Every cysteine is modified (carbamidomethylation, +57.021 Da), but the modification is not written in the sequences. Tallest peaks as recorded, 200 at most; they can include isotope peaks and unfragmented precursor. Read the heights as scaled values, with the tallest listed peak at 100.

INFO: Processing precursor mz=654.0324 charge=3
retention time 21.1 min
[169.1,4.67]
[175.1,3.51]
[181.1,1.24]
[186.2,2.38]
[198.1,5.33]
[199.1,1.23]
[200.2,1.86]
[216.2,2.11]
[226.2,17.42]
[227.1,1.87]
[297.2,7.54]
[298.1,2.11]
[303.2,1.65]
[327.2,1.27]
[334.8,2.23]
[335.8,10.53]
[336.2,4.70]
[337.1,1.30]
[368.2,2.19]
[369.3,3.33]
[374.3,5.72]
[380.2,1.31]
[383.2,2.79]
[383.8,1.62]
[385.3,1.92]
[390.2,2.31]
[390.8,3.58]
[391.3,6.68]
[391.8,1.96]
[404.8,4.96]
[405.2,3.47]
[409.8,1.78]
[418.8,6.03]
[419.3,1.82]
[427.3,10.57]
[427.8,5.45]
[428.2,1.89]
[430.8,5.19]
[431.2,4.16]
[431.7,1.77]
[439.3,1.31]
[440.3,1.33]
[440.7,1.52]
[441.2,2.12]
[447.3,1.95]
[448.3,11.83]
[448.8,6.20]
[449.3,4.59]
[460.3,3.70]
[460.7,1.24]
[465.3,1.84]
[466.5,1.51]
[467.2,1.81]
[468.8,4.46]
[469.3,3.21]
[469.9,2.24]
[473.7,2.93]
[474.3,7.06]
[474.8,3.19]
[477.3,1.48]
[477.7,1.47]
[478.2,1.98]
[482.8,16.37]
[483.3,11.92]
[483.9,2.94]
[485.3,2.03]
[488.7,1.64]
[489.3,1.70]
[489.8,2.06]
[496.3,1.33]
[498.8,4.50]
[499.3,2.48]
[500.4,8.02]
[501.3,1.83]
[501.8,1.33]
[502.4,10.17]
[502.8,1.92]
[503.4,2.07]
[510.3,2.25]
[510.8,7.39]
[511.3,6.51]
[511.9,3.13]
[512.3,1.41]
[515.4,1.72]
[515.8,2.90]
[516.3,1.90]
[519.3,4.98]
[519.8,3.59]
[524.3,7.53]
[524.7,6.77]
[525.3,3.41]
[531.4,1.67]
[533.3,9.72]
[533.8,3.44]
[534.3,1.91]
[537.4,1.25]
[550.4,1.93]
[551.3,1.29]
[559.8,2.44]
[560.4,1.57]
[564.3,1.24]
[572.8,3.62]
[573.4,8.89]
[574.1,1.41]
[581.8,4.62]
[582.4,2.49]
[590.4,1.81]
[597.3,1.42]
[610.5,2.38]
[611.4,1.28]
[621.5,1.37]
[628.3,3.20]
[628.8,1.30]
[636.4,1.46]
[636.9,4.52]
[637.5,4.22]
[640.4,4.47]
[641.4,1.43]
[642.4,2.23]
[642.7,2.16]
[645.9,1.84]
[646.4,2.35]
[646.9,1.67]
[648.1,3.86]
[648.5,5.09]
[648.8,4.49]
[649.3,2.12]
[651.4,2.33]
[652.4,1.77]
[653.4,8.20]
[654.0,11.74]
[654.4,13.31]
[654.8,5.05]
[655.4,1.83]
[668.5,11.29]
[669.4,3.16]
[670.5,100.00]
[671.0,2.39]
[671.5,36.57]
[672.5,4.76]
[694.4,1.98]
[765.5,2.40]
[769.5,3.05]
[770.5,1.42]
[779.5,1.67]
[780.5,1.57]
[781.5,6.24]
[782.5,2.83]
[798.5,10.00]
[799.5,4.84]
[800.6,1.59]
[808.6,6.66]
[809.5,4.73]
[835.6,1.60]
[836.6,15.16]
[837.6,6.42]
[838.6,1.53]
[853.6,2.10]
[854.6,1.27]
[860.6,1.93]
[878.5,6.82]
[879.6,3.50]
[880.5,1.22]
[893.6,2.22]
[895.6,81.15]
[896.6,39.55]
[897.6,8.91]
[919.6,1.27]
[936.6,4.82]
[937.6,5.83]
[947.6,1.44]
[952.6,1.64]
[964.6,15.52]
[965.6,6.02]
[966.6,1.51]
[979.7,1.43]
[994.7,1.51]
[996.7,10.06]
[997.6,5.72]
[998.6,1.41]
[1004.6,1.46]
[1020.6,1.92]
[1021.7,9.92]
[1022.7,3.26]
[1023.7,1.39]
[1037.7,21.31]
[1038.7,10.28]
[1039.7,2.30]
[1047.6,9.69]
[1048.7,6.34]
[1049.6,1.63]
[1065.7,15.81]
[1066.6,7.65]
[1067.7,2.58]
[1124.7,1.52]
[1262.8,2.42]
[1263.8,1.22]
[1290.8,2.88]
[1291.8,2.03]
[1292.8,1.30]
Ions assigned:
| m/z | ion |
|---|---|
| 175.1 | y1 |
| 198.1 | b3-H2O |
| 216.2 | b3 |
| 335.8 | y6²⁺ |
| 374.3 | y3 |
| 448.3 | y8²⁺ |
| 482.8 | b10²⁺ |
| 498.8 | y9²⁺ |
| 500.4 | b5 |
| 501.3 | b5+i |
| 502.4 | y4 |
| 533.3 | b11²⁺ |
| 573.4 | y5 |
| 668.5 | b7 |
| 669.4 | b7+i |
| 670.5 | y6 |
| 765.5 | b8 |
| 798.5 | y7 |
| 799.5 | y7+i |
| 836.6 | b9 |
| 837.6 | b9+i |
| 895.6 | y8 |
| 896.6 | y8+i |
| 964.6 | b10 |
| 965.6 | b10+i |
| 996.7 | y9 |
| 997.6 | y9+i |
| 1037.7 | a11 |
| 1047.6 | b11-H2O |
| 1065.7 | b11 |
| 1066.6 | b11+i |
| 1290.8 | b13 |
| 1291.8 | b13+i |
Possible identities:
- AGSKRPAPAQTPQPAKAQR	99%
Modifications: none
Elemental formula: C83H142N30O25
Theoretical neutral mass: 1959.0762 Da
Mass error: -0.4 ppm
Matched intensity: 45%
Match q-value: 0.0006
Protein: Nucleoplasmin-like domain-containing protein (CHLRE_12g551050v5, A0A2K3D658)
Measured neutral mass: 1959.075 Da
Order taken from the database: A1-S3, K4-R5, P6-A7, A17-Q18

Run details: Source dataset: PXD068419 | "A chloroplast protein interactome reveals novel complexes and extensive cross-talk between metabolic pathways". Sampled organism(s): Chlamydomonas reinhardtii. Cryo-ground cells, digitonin solubilization, anti-FLAG magnetic bead pull-down with 3xFLAG peptide elution, short SDS-PAGE, in-gel trypsin digestion; nanoLC C18 30-min gradient, Orbitrap Fusion Lumos DDA positive mode, HCD ion-trap MS2. Conditions of this sample: material: cells; genotype: expressing Venus-3xFLAG-tagged chloroplast protein; treatment: anti-FLAG affinity purification; medium: TP medium, air bubbling, 150 umol photons m-2 s-1 light; extract: FLAG pull-down eluate, in-gel tryptic digest. The digest was prepared with trypsin. Spectra were acquired on Orbitrap Fusion Lumos. Fragment masses are of low resolution, good to about 0.5 m/z.